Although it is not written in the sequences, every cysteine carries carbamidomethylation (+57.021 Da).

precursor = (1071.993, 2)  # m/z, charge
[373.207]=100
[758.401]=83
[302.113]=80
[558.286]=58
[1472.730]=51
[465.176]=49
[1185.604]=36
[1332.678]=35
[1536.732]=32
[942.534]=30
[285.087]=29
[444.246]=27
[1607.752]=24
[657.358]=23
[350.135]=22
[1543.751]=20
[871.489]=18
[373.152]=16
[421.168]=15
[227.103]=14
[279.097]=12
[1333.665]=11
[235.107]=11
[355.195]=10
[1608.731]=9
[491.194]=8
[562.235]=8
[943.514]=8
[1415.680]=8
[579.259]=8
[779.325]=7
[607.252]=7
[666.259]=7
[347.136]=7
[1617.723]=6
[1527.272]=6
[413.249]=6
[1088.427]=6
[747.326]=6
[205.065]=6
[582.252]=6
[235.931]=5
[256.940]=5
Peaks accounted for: 373.207 y3 +PEK; 444.246 y4 +A; 558.286 y5 +N; 657.358 y6 +V; 758.401 y7 +T; 871.489 y8 +I; 942.534 y9 +A; 1185.604 y11 +NE; 1332.678 y12 +F; 1536.732 y14 +GM[+15.9949]; 1607.752 y15 +A; 302.113 b2 +WD; 465.176 b3 +Y; 607.252 b5 +AA; 355.195 y3-18; 1472.730 y14-64; 579.259 a5; 205.065 int GM[+15.9949]; 227.103 int PE; 235.107 int YA; 279.097 int DY; 347.136 int AAGM[+15.9949]; 350.135 int DYA
Hits:
1) WDYAAGM[+15.9949]FNEAITVNAPEK: very strong
Elemental formula: C96H139N23O31S; Theoretical neutral mass: 2141.9728 Da; Explained intensity: 79%; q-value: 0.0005; Protein: NAD(P)H-quinone oxidoreductase subunit H (ndhH, Q8KX37); Location: 70-88

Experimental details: Species in the dataset: Synechococcus sp. and Picosynechococcus sp. PCC 7002. Enzyme used for proteolysis: trypsin. Data were collected on Q Exactive HF-X. Charge deconvolution was applied to those fragments whose charge was readable.